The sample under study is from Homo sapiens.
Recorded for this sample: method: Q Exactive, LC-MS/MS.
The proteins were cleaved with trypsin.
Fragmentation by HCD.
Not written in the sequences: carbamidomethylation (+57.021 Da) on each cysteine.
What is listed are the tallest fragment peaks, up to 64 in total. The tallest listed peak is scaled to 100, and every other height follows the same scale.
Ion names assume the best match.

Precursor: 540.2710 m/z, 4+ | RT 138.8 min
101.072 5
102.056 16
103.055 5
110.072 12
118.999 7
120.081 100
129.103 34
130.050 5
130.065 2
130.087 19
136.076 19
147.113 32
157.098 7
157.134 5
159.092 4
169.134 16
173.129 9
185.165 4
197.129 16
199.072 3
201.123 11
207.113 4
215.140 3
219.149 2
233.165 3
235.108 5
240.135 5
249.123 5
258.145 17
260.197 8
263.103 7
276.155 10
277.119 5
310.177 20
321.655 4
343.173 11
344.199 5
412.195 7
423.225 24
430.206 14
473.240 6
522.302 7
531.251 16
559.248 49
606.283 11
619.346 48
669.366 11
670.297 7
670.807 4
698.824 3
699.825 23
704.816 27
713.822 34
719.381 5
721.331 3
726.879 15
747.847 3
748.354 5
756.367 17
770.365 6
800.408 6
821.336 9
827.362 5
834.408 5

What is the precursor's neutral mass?
That works out to 2157.055 Da: (m/z − 1.00728) × 4.

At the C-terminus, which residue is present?
Lysine, i.e. K.

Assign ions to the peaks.
y1+ +K (147.11), y2+ +E (276.16), y3+ +F (423.23), y5+ +PV (619.35), y5++ (310.18), y11++ (669.37), y12++ +D (726.88), y13++ +F (800.41), b3+ +RGE (343.17), b4+ +S (430.21), b5+ +E (559.25), b10++ (606.28), b12++ +QS (713.82), b13++ +L (770.37), y1-H2O+ (129.10), y1-NH3+ (130.09), y2-H2O+ (258.15), b4-H2O+ (412.20), b12-H2O++ (704.82), a5+ (531.25), internal PV-CO (169.13), internal SL-CO (173.13), internal PV (197.13), internal SL (201.12), internal SF-CO (207.11), internal SF (235.11), internal EF-CO (249.12), internal FD (263.10), internal EF (277.12), internal PVF (344.20), internal PVFE (473.24), Imm-Q (101.07), Imm-E (102.06), Imm-F (120.08)

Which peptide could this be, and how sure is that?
{"RGESEFDSFRQSLPVFEK": 0.99}

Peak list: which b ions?
b3, b4, b5, b10, b12 and b13.

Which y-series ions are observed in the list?
y1, y2, y3, y5, y11, y12 and y13.